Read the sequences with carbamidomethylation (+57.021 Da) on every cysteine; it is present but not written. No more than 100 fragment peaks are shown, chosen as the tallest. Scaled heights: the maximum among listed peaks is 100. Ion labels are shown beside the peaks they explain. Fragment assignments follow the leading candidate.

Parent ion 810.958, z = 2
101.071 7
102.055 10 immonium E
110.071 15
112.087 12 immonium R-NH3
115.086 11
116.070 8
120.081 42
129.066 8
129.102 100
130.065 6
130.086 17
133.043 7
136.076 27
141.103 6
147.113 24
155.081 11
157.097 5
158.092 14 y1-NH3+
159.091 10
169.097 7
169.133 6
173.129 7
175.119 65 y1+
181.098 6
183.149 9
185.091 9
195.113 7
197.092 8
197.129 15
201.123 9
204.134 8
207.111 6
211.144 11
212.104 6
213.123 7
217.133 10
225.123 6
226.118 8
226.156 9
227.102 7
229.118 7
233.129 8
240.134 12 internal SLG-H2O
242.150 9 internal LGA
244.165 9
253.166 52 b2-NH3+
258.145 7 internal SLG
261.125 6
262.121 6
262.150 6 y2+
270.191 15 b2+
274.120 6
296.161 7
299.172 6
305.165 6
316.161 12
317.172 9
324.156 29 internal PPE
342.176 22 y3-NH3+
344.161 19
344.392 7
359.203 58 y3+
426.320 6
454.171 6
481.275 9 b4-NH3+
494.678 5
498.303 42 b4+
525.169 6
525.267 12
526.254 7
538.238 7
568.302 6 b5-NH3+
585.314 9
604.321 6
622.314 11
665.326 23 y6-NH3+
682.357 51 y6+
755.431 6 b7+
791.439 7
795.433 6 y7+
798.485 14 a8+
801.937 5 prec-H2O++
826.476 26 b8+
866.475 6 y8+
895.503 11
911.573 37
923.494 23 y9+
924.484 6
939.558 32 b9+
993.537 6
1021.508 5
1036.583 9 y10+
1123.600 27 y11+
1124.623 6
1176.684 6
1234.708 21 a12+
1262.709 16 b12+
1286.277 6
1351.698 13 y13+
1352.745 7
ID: LRLDSLGALPPEPSR - high
Share of listed intensity explained: 46%

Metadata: Fragmentation was carried out by HCD. The sample consists of synthetic peptides.